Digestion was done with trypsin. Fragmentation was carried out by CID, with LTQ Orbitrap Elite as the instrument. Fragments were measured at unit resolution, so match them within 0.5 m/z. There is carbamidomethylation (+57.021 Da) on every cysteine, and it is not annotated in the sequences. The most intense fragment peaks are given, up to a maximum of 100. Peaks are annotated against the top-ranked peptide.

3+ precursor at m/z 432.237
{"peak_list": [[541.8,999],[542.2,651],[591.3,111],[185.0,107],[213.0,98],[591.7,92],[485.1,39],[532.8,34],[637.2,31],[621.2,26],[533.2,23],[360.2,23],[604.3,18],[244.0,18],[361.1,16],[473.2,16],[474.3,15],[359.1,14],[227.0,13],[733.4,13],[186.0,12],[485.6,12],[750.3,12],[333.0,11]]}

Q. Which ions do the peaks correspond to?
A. y9(2+) 485.1, y10(2+) +I 541.8, y11(2+) +V 591.3, b2 +IV 213.0, y10-H2O(2+) 532.8, a2 185.0

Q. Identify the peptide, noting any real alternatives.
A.
- IVIDHLGVDADK, secure

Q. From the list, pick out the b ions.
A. b2.

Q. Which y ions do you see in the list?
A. y9, y10 and y11.